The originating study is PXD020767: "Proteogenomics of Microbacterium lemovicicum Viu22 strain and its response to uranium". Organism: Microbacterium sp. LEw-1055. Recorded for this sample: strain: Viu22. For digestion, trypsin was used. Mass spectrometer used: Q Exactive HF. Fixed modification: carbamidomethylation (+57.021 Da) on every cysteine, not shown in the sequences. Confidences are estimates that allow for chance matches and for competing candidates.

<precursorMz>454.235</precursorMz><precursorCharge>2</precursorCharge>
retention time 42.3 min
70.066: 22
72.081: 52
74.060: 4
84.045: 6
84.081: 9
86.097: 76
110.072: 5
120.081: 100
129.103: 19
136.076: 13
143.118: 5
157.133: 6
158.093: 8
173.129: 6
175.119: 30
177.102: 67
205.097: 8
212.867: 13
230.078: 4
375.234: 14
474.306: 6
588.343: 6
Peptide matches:
- GFDNVSIR: 0.99
Elemental formula: C39H62N12O13 | Theoretical neutral mass: 906.4559 Da | Explained intensity: 77% | Residues the ladder does not order: G1-F2, S6-I7
Matched peaks: imm V (72.081), imm L/I (86.097), imm F (120.081), y1-NH3 (158.093), y1 (175.119), a2 (177.102), b2 (205.097), internal DN (230.078), y3 (375.234), y4 (474.306), y5 (588.343)